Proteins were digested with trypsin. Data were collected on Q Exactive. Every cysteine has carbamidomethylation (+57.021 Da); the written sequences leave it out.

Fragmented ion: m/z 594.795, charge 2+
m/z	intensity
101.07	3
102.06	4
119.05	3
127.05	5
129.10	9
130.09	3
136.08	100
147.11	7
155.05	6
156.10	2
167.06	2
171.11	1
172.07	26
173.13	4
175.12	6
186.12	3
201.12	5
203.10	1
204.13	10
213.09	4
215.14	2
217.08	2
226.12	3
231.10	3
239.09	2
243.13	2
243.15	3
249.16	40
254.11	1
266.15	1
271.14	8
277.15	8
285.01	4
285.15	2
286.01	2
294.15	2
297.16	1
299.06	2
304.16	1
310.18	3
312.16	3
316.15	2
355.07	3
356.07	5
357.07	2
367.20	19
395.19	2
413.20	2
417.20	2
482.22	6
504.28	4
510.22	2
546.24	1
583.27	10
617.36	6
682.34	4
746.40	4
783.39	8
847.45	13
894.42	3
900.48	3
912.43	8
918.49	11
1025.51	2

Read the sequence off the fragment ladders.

The 2+ precursor at m/z 594.795 corresponds to a neutral mass of 1187.575 Da.

y series, read from the C-terminus, starting from water plus a proton (19.018):
y1 147.11: +128.09 = K
y2 204.13: +57.02 = G
y3 367.20: +163.07 = Y
y4 482.22: +115.02 = D
y5 583.27: +101.05 = T
y6 682.34: +99.07 = V
y7 783.39: +101.05 = T
y8 912.43: +129.04 = a mass that would fit E
y9 1025.51: +113.08 = L/I
End of the y ladder to MH+: 163.07 = Y

The steps fix YL(129.04 Da)TVTDYGK, where a mass stands for residues that they leave open. L stands for leucine or isoleucine, which have the same mass.

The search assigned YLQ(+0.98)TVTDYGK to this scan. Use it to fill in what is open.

The gap of 129.04 is Q(+0.98), calculated 129.043.
The peptide's calculated mass is 1187.571 Da.

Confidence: 0.99
Interpreted peaks: 129.10 is y1-H2O+, 130.09 is y1-NH3+, 136.08 is imm Y, 147.11 is y1+, 173.13 is internal TV-CO, 186.12 is y2-H2O+, 201.12 is internal TV, 203.10 is internal Q(+0.98)T-CO, 204.13 is y2+, 213.09 is internal Q(+0.98)T-H2O, 215.14 is internal LQ(+0.98)-CO, 217.08 is internal TD, 231.10 is internal Q(+0.98)T, 243.13 is internal LQ(+0.98), 249.16 is a2+, 277.15 is b2+, 316.15 is internal VTD, 367.20 is y3+, 417.20 is internal TVTD, 482.22 is y4+, 583.27 is y5+, 682.34 is y6+, 783.39 is y7+, 894.42 is y8-H2O+, 912.43 is y8+, 1025.51 is y9+